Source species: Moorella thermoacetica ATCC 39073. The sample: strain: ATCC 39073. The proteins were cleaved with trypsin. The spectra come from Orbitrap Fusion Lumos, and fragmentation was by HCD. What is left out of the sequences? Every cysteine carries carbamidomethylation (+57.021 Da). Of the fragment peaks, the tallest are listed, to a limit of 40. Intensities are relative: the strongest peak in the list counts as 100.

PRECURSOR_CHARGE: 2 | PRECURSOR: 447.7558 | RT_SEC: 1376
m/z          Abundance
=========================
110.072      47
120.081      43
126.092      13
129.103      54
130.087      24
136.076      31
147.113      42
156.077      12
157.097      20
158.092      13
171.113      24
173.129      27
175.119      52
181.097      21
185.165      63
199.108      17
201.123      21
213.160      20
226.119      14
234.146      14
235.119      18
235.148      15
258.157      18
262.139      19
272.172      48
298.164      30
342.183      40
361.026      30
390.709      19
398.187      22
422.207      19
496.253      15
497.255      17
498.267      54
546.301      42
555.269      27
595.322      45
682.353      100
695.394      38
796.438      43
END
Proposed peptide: VISPPEPR
Assignment confidence: firm
Alternative assignments: nothing close
Mods: none; Chemical formula: C40H67N11O12; Precursor mass error: -0.0 ppm; Matched intensity: 35%; Bond coverage: 5 of 7; Precursor neutral mass: 893.497 Da
Fragment ions:
- y1-NH3, 158.092
- y1, 175.119
- a2, 185.165
- b2, 213.160
- y2, 272.172
- y5 2+, 298.164
- y4, 498.267
- y5, 595.322
- y6, 682.353